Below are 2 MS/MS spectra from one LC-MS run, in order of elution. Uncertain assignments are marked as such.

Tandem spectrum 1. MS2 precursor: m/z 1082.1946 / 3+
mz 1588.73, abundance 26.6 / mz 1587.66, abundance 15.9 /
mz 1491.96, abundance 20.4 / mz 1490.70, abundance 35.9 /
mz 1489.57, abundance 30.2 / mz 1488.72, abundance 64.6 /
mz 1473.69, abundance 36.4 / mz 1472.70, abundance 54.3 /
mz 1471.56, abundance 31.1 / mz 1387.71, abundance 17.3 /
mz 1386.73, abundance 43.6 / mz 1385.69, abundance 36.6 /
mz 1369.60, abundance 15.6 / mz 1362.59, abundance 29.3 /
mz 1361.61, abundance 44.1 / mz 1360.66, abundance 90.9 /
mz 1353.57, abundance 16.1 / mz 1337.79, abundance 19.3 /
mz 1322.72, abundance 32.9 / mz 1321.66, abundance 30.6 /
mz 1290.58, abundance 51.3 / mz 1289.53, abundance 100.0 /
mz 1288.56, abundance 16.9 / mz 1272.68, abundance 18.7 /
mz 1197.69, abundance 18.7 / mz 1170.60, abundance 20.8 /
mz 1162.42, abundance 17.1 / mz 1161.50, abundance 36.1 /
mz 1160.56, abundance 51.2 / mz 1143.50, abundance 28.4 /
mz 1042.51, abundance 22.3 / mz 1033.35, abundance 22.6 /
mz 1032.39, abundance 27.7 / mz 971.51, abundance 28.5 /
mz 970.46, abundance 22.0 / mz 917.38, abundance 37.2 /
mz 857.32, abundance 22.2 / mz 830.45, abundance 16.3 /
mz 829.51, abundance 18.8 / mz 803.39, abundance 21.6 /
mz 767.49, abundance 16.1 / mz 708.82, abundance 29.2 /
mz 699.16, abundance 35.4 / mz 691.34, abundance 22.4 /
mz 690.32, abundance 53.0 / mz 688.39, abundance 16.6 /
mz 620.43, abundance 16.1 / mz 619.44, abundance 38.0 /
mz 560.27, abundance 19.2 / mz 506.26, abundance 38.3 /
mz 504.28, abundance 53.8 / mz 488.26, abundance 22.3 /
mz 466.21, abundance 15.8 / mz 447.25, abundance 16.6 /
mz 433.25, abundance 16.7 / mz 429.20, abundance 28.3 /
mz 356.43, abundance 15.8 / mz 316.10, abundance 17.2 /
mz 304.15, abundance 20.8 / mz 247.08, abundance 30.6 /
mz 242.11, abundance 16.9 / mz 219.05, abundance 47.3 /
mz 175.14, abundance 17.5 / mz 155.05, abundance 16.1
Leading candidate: M[Oxidation]VSLLQEKN[Deamidated]DLQLQVQAEQDNLADAEER
Conf.: 75%
Close rivals: M[Oxidation]VSLLQEKNDLQ[Deamidated]LQVQAEQDNLADAEER (confidence 5%)
The peaks do not settle the modification site.
Precursor neutral mass: 3243.562 Da
Peak annotations under the best match: 1289.53 y11, 1360.66 y12, 1488.72 y13, 504.28 y4, 690.32 y6, 1290.58 y11+i, 1160.56 y10, 219.05 a2, 1361.61 y12+i, 619.44 y5, 917.38 y8, 1161.50 y10+i, 1471.56 b26(2+), 247.08 b2, 1489.57 y13+i, 708.82 b12(2+), 971.51 y25(3+), 1143.50 y10-17, 429.20 b4-18, 1032.39 y9, 1033.35 y9+i, 691.34 y6+i, 1042.51 b9-18, 803.39 y7, 304.15 y2, 560.27 b5, 829.51 b14(2+), 175.14 y1, 316.10 b3-18, 1288.56 b11, 433.25 y3, 688.39 b6, 447.25 b4, 620.43 y5+i, 1587.66 y14

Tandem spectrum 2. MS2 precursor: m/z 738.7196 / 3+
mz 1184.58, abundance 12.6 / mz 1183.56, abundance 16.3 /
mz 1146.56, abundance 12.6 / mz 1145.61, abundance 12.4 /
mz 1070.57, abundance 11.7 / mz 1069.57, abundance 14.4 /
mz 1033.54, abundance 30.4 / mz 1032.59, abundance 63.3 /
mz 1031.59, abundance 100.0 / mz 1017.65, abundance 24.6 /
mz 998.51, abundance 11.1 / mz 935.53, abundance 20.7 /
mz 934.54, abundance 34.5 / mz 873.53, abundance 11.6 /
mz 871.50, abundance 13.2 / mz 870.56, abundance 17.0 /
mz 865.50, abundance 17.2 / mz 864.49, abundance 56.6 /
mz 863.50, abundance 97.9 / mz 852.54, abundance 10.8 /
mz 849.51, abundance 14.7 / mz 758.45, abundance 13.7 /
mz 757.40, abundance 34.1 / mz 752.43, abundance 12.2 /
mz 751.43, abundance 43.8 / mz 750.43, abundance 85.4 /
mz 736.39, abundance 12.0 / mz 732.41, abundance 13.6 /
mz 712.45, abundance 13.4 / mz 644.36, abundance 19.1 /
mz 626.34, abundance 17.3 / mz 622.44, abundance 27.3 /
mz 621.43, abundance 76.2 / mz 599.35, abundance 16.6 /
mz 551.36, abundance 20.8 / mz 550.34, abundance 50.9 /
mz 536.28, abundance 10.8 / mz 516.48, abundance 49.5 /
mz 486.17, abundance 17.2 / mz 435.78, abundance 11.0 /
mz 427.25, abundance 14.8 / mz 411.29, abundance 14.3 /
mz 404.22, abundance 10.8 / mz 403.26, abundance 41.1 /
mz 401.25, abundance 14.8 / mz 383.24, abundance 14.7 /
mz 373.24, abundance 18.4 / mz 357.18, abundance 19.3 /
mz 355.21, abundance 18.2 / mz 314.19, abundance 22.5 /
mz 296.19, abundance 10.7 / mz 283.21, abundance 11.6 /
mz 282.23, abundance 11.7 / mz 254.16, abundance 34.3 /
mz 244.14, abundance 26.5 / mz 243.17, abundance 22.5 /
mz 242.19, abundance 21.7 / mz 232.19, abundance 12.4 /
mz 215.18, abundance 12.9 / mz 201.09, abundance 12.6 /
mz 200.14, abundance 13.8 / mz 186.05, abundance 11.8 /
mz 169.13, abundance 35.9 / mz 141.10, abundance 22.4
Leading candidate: no peptide assigned
Precursor neutral mass: 2213.137 Da

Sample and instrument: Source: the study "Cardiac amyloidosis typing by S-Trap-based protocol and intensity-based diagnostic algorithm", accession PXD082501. The biological material was derived from Homo sapiens. Proteins were cut into peptides with trypsin. Instrument and fragmentation method: Orbitrap Fusion, HCD. Fragment tolerance: 0.5 m/z.